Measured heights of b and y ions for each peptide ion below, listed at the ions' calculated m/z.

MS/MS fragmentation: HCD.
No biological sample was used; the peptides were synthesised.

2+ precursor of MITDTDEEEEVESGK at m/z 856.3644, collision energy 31
147.113	0.05 (y1)
204.134	0.14 (y2)
245.132	0.75 (b2)
291.166	0.36 (y3)
346.180	0.20 (b3)
420.209	0.38 (y4)
461.206	0.11 (b4)
519.277	0.26 (y5)
626.265	0.02 (y11++)
648.320	0.22 (y6)
677.281	0.02 (b6)
734.302	0.09 (y13++)
777.362	0.25 (y7)
790.844	0.02 (y14++)
806.324	0.02 (b7)
906.405	0.29 (y8)
935.366	0.01 (b8)
1035.448	0.31 (y9)
1064.409	0.02 (b9)
1150.475	0.48 (y10)
1193.451	0.02 (b10)
1251.522	0.44 (y11)
1366.549	0.45 (y12)
1467.597	1.00 (y13)
1580.681	0.02 (y14)

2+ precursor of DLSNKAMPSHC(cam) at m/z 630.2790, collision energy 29
179.048	0.39 (y1)
229.118	0.29 (b2)
316.107	0.39 (y2)
316.150	0.11 (b3)
403.139	0.11 (y3)
415.686	0.05 (y7++)
430.193	0.05 (b4)
472.707	0.11 (y8++)
500.192	1.00 (y4)
516.224	0.39 (y9++)
541.258	0.26 (b10++)
558.288	0.05 (b5)
572.766	0.18 (y10++)
629.325	0.21 (b6)
631.233	0.29 (y5)
702.270	0.37 (y6)
760.366	0.26 (b7)
830.365	0.13 (y7)
944.451	0.16 (b9)
1031.440	0.13 (y9)
1081.510	0.05 (b10)

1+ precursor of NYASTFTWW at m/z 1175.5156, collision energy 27
205.097	0.05 (y1)
278.114	1.00 (b2)
349.151	1.00 (b3)
391.176	0.79 (y2)
436.183	0.34 (b4)
492.224	0.20 (y3)
537.230	0.19 (b5)
639.293	0.32 (y4)
684.299	0.44 (b6)
740.340	0.20 (y5)
785.346	0.66 (b7)
898.409	0.05 (y7)
971.426	0.24 (b8)

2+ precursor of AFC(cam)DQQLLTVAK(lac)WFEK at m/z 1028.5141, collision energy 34
147.113	1.00 (y1)
219.113	0.56 (b2)
423.224	0.43 (y3)
609.303	0.93 (y4)
809.419	0.77 (y5)
880.456	0.53 (y6)
1080.572	1.00 (y8)
1193.656	0.68 (y9)
1306.741	0.38 (y10)
1633.804	0.44 (b13)

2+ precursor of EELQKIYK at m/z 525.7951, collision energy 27
147.113	0.62 (y1)
259.092	0.69 (b2)
310.176	0.85 (y2)
372.177	0.10 (b3)
396.753	0.53 (y6++)
423.260	0.31 (y3)
461.274	0.41 (y7++)
500.235	0.09 (b4)
551.355	0.52 (y4)
628.330	0.08 (b5)
679.414	0.64 (y5)
741.414	0.31 (b6)
792.498	1.00 (y6)
904.477	0.32 (b7)
921.540	0.09 (y7)

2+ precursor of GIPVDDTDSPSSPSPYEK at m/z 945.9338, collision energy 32
147.113	0.05 (y1)
171.113	0.03 (b2)
268.166	0.08 (b3)
276.155	0.06 (y2)
367.234	0.01 (b4)
439.219	0.03 (y3)
496.240	0.01 (y9++)
536.271	0.41 (y4)
623.304	0.04 (y5)
720.356	0.45 (y6)
807.388	0.17 (y7)
812.355	0.05 (y15++)
860.881	1.00 (y16++)
894.420	0.06 (y8)
917.423	0.01 (y17++)
991.473	0.58 (y9)
1078.505	0.34 (y10)
1193.532	0.19 (y11)
1294.580	0.19 (y12)
1409.607	0.14 (y13)
1524.634	0.49 (y14)
1623.702	0.09 (y15)
1720.755	0.06 (y16)

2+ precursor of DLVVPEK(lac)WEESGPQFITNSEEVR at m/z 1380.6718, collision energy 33
175.119	0.15 (y1)
229.118	1.00 (b2)
274.187	0.16 (y2)
328.187	0.84 (b3)
403.230	0.11 (y3)
427.255	0.06 (b4)
532.273	0.05 (y4)
619.305	0.12 (y5)
733.348	0.13 (y6)
834.395	0.54 (y7)
947.479	0.20 (y8)
1094.548	0.23 (y9)
1167.548	0.07 (y19++)
1319.659	0.35 (y11)
1376.680	0.45 (y12)
1463.713	0.31 (y13)
1592.755	0.18 (y14)
1721.798	0.18 (y15)
1907.877	0.14 (y16)

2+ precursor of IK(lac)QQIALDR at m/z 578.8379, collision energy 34
175.119	0.45 (y1)
290.146	0.08 (y2)
294.179	0.35 (y5++)
314.207	0.30 (b2)
358.208	0.02 (y6++)
403.230	0.14 (y3)
442.266	0.07 (b3)
474.267	0.30 (y4)
522.296	0.10 (y8++)
570.325	0.06 (b4)
587.351	0.21 (y5)
715.410	0.64 (y6)
843.468	1.00 (y7)
1043.584	0.18 (y8)